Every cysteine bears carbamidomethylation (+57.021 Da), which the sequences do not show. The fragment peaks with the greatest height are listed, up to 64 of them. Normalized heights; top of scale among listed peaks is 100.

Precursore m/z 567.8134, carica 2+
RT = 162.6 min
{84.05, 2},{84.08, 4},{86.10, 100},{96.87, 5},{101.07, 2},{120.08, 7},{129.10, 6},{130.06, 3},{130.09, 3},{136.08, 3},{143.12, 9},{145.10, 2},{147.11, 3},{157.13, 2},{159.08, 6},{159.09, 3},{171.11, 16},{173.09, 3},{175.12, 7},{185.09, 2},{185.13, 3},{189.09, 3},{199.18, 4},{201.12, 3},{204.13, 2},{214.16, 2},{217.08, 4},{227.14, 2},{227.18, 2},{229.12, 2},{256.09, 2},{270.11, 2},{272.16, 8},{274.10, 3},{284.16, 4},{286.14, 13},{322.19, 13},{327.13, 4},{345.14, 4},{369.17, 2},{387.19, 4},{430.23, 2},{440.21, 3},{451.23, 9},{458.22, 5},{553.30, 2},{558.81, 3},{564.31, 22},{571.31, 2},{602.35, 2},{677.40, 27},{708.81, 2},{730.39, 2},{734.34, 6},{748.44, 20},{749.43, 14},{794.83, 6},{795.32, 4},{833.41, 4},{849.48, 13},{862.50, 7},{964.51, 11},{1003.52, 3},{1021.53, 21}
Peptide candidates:
* LGDTALLEFR	0.99
Monoisotopic mass: 1133.6081 Da
Backbone bonds with an ion: 9 of 9
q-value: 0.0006
Interpreted peaks:
86.10: immonium L/I
677.40: y5
564.31: y4
1021.53: y9
748.44: y6
171.11: b2
849.48: y7
322.19: y2
286.14: b3
964.51: y8
143.12: a2
451.23: y3
175.12: y1
120.08: immonium F
458.22: b5
217.08: internal DT
387.19: b4
345.14: internal GDTA
199.18: internal LL-28
440.21: b5-18
185.13: internal AL
173.09: internal TA
189.09: internal DT-28
274.10: internal GDT
1003.52: y9-18
145.10: internal TA-28
84.05: immonium E-18
369.17: b4-18
256.09: internal GDT-18
227.18: internal LL
157.13: internal AL-28
571.31: b6
430.23: a5
553.30: b6-18

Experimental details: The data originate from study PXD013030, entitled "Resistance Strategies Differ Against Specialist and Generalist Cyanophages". Experimental condition: organism: Synechococcus; treatment: cyanophage infection. Enzyme: trypsin. The peptide ions were fragmented by HCD; the mass spectrometer was Q Exactive.